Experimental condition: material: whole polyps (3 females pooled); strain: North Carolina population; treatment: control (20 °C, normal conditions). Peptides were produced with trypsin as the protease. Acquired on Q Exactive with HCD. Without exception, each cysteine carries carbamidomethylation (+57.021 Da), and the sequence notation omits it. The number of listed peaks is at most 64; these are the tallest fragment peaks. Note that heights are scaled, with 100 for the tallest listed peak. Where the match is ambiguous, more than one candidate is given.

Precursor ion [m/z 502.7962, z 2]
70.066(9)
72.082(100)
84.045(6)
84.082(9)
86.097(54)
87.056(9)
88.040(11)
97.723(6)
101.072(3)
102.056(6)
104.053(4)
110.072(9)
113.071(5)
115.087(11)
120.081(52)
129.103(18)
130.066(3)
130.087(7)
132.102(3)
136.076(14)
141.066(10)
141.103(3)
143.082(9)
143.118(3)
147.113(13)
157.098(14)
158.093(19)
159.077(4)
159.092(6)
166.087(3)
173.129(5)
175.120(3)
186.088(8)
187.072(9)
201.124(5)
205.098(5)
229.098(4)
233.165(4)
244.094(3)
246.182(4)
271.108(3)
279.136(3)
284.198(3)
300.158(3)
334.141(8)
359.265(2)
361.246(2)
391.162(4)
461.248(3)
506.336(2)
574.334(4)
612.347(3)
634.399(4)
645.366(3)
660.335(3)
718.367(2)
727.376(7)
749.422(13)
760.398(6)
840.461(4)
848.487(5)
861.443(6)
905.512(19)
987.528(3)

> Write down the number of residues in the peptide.
A total of 9 residues.

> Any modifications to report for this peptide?
No, nothing to report.

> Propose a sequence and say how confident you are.
VGVDQFLVK - 99%

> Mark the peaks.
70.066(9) n/a
72.082(100) immonium V
84.045(6) immonium Q-NH3
84.082(9) immonium K-NH3
86.097(54) immonium L/I
87.056(9) n/a
88.040(11) immonium D
97.723(6) n/a
101.072(3) immonium Q
102.056(6) n/a
104.053(4) n/a
110.072(9) n/a
113.071(5) n/a
115.087(11) n/a
120.081(52) immonium F
129.103(18) a(2)+
130.066(3) n/a
130.087(7) y(1)-NH3+
132.102(3) n/a
136.076(14) n/a
141.066(10) n/a
141.103(3) n/a
143.082(9) n/a
143.118(3) n/a
147.113(13) y(1)+
157.098(14) b(2)+
158.093(19) n/a
159.077(4) n/a
159.092(6) n/a
166.087(3) n/a
173.129(5) n/a
175.120(3) n/a
186.088(8) n/a
187.072(9) n/a
201.124(5) n/a
205.098(5) n/a
229.098(4) n/a
233.165(4) n/a
244.094(3) int DQ
246.182(4) y(2)+
271.108(3) n/a
279.136(3) n/a
284.198(3) n/a
300.158(3) n/a
334.141(8) n/a
359.265(2) y(3)+
361.246(2) n/a
391.162(4) int DQF
461.248(3) n/a
506.336(2) y(4)+
574.334(4) n/a
612.347(3) n/a
634.399(4) y(5)+
645.366(3) n/a
660.335(3) n/a
718.367(2) n/a
727.376(7) n/a
749.422(13) y(6)+
760.398(6) n/a
840.461(4) b(8)-H2O+
848.487(5) y(7)+
861.443(6) n/a
905.512(19) y(8)+
987.528(3) n/a

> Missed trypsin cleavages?
Zero missed sites.

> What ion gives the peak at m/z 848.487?
The annotation at m/z 848.487 is y(7)+, which stands for the last 7 residues (VDQFLVK), charge 1+.

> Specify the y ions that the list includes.
y1, y2, y3, y4, y5, y6, y7 and y8.